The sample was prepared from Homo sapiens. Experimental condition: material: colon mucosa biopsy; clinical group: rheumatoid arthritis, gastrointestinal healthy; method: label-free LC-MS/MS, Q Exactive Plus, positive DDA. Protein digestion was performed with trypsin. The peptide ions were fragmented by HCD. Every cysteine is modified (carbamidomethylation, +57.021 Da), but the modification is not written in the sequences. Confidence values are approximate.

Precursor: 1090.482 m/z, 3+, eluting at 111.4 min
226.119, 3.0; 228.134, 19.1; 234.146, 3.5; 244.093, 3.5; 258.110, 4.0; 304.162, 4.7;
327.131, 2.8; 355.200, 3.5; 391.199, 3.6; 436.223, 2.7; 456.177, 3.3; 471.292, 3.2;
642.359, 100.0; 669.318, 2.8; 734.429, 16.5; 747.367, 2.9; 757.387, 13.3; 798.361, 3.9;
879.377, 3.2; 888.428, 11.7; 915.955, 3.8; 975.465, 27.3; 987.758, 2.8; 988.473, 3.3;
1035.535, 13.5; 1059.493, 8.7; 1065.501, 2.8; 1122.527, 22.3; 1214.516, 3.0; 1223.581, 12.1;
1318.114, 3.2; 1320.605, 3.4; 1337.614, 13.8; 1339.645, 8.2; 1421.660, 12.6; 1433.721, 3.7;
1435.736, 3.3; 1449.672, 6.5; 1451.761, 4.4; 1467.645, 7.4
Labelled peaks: 642.359 (y5+), 975.465 (y8+), 1122.527 (y9+), 228.134 (b3+), 757.387 (y6+), 1223.581 (y10+), 888.428 (y7+), 1467.645 (y12+), 304.162 (y2+), 258.110 (int. QE), 798.361 (y13++), 391.199 (b4+), 355.200 (int. PEK), 244.093 (int. DQ), 1320.605 (y11-H2O+), 988.473 (b9+), 226.119 (int. PQ), 669.318 (int. PEKDQA)
Peptide: AGVYPEKDQAENEDGAQEN(deam)TFSMDPQLER
Confidence: 50%
Runners-up: AGVYPEKDQAEN(deam)EDGAQENTFSMDPQLER 20%; AGVYPEKDQAENEDGAQ(deam)ENTFSMDPQLER 15%; something unlisted 15%
The fragments leave the site open.
Protein: Dynamin-2 (DNM2, P50570) | Taxon: Homo sapiens